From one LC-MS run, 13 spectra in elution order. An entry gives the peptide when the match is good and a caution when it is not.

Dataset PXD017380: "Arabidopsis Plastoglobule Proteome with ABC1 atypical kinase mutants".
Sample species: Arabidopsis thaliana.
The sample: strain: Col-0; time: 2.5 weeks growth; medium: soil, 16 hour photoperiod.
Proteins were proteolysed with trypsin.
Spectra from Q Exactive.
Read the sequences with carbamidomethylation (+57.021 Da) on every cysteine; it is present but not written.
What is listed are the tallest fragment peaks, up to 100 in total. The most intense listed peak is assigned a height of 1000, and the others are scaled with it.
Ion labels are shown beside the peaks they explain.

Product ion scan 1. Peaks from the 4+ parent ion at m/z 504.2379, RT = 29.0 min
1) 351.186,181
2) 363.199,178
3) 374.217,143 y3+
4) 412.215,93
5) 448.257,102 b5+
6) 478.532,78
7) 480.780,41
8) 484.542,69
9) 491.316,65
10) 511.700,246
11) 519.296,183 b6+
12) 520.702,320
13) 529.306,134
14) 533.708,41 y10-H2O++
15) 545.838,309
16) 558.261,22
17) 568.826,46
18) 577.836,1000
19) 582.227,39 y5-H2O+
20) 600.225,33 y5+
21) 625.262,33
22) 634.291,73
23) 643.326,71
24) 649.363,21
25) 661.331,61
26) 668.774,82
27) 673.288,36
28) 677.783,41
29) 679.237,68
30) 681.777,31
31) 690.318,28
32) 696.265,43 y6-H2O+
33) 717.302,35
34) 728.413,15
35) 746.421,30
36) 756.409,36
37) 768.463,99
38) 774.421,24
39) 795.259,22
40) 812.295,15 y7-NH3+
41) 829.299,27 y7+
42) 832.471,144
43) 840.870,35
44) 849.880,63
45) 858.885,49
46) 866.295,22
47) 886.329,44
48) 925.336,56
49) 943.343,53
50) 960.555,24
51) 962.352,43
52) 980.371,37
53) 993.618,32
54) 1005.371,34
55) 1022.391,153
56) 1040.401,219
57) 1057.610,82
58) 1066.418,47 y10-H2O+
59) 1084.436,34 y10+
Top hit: VGPPPAPSGGLPGTDNSDQAR and an aluminium ion in place of three protons (+23.958 Da), position not fixed by the fragments (confidence 0.40) / none of these (confidence 0.60)

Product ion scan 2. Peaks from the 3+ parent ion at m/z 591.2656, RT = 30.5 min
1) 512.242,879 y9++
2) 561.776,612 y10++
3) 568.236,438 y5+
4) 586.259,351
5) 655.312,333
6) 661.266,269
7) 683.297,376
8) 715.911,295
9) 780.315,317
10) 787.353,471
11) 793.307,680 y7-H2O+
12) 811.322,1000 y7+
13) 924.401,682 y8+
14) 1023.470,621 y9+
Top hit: YDDNAAVVIDQEGNPK with an aluminium ion in place of three protons (+23.958 Da); the site is not settled (confidence 0.40) / none of these (confidence 0.60)

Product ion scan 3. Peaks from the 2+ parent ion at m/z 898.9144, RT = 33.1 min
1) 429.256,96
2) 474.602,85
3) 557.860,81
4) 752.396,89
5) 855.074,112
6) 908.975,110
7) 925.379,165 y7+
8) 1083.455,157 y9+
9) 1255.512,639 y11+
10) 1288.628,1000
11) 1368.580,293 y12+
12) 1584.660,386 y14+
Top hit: VISELGDSAFED[Methyl]QCGR (confidence 0.20) / VISELGDSAFE[Methyl]DQCGR (confidence 0.15) / none of these (confidence 0.65)
The peaks do not settle the modification site.

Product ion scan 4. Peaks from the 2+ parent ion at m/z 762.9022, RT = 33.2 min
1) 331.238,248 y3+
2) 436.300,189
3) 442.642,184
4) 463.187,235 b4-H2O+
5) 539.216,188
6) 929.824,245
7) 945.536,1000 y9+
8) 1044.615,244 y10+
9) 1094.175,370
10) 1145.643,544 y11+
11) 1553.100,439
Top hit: YSETVSSLNNVLAK (confidence 0.90)
Calculated mass: 1523.7831 Da
Intensity explained: 58%
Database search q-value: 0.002

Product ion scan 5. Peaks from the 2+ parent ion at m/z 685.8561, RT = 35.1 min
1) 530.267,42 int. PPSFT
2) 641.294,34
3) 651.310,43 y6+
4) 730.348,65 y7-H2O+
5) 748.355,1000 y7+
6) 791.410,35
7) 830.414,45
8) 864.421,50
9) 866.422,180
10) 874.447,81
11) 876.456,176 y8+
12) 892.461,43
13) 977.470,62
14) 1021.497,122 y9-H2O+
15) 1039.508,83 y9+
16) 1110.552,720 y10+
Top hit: FIAYKPPSFTEA (confidence 0.90)
Calculated mass: 1369.6918 Da
Intensity explained: 81%
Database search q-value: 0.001

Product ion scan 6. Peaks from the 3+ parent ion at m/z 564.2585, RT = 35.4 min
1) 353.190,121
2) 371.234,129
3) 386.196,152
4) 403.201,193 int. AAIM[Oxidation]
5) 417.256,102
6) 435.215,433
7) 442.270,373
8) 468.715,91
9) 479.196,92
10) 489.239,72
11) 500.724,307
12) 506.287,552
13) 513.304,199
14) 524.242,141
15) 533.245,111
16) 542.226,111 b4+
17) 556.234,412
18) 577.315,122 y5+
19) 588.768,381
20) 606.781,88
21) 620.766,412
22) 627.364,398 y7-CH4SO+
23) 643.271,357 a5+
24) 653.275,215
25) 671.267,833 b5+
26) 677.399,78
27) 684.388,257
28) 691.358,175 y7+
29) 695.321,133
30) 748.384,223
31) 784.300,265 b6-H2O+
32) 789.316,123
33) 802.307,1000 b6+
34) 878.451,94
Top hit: EQIFEMPTGGAAIM[Oxidation]R + an aluminium ion in place of three protons (+23.958 Da) (site open) (confidence 0.40) / none of these (confidence 0.60)

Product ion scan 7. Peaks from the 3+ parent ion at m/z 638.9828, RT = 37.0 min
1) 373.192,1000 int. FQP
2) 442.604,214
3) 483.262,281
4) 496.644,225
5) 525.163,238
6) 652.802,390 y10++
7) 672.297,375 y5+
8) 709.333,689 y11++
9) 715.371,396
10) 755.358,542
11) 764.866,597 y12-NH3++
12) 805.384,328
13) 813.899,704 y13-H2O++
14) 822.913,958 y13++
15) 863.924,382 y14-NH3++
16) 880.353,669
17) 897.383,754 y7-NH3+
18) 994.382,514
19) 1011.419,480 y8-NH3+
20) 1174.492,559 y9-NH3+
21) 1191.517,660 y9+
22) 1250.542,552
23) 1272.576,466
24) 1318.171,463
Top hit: NGVVQLIYNNQFQPEK, carrying an aluminium ion in place of three protons (+23.958 Da) at an undetermined site (confidence 0.40) / none of these (confidence 0.60)

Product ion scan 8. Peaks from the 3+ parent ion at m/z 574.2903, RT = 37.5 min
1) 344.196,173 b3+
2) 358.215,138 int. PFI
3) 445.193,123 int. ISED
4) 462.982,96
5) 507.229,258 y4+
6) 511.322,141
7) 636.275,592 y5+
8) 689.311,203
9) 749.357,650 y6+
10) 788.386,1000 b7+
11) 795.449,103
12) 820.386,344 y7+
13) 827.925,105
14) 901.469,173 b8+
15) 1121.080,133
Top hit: VPFISEDIALECE[Methyl]GK (confidence 0.35) / none of these (confidence 0.65)

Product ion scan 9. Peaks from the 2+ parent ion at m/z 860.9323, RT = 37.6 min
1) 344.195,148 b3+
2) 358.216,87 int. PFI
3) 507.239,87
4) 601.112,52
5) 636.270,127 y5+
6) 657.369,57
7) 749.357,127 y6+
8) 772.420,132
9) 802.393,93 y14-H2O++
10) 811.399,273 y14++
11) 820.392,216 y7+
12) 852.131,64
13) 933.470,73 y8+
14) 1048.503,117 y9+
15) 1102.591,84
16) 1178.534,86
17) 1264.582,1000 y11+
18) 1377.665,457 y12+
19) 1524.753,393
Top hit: VPFISEDIALE[Methyl]CEGK (confidence 0.45) / VPFISEDIALECE[Methyl]GK (confidence 0.45) / none of these (confidence 0.10)
The peaks do not settle the modification site.

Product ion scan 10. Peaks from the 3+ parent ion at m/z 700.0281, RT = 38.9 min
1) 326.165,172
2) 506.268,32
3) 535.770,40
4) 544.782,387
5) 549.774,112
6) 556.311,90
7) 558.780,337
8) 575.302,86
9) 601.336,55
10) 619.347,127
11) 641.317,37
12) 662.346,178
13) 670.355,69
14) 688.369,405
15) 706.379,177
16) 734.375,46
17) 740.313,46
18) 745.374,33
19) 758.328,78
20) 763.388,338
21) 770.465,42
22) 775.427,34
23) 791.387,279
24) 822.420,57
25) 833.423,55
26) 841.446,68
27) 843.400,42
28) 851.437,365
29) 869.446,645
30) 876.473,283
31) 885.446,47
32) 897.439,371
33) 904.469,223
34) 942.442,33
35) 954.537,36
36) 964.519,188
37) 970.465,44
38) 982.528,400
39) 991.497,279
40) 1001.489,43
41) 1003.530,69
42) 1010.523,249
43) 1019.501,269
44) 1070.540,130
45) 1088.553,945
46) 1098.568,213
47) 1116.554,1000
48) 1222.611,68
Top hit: no reliable match

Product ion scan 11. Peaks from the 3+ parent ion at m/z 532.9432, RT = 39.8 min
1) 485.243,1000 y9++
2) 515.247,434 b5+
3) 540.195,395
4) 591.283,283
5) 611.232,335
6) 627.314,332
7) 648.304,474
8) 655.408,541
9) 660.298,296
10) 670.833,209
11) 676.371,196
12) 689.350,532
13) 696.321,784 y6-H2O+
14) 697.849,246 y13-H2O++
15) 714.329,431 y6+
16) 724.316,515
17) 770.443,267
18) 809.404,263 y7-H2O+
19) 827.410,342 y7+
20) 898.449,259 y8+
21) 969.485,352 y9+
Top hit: ALDSQIAALSEDIVK with an aluminium ion in place of three protons (+23.958 Da); the site is not settled (confidence 0.40) / none of these (confidence 0.60)

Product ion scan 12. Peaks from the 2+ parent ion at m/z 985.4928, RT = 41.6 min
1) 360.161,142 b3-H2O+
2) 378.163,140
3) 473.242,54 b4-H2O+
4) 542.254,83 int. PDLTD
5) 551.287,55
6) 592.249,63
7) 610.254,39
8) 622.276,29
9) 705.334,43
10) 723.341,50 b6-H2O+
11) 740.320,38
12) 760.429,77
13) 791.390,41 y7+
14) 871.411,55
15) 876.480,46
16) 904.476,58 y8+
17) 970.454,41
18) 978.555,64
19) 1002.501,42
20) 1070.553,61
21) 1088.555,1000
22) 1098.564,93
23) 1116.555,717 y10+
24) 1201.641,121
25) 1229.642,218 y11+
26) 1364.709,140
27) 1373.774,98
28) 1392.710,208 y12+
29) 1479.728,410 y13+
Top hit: FETLSYLPDLTDS[Formyl]ELAK (confidence 0.25) / FETLSYLPDLT[Formyl]DSELAK (confidence 0.10) / none of these (confidence 0.65)
The peaks do not settle the modification site.

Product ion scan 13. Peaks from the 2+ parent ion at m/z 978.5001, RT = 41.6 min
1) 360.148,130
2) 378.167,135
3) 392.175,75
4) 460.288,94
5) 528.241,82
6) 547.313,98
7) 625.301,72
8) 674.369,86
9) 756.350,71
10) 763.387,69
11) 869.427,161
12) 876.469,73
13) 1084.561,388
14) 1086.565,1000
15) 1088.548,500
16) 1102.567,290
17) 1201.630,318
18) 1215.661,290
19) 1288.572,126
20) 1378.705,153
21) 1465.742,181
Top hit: not identified